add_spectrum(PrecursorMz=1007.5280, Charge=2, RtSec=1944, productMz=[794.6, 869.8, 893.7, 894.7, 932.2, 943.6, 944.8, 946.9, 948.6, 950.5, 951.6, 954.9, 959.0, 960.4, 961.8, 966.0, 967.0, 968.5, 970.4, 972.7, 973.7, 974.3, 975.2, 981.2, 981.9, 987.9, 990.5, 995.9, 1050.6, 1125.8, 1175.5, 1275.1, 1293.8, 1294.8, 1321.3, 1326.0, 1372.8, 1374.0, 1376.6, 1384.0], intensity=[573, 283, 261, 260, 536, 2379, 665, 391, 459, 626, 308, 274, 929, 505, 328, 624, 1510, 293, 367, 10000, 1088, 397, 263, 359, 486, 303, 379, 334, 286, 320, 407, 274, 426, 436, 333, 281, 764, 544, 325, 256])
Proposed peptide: GAPNAC[Carbamidomethyl]APIIVGVGVGGTFEK
Certainty: probable
Mods: carbamidomethylation on C6
Elemental formula: C89H144N24O27S
Theoretical neutral mass: 2013.0353 Da
Share of listed intensity explained: 19%
Measured neutral mass: 2013.041 Da
Residues whose order the peaks leave open: G1-A2, P3-A7, P8-V11, G12-V13, G14-K21
Fragment assignments:
943.6	y19++
1372.8	y14
950.5	y10
794.6	y8
1374.0	y14 13C
948.6	b10-NH3
951.6	y10 13C

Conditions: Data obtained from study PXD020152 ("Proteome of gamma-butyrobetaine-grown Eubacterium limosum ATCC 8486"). The sample originates from Eubacterium limosum. Recorded for this sample: strain: ATCC 8486; genome: CP019962.1; material: cells; treatment: gamma-butyrobetaine as growth substrate; dose: 50 mM; medium: defined anaerobic low salt medium. Proteins were digested with trypsin. Tandem mass spectra were obtained on Orbitrap Fusion. The fragment scans are low resolution (about ±0.5 m/z).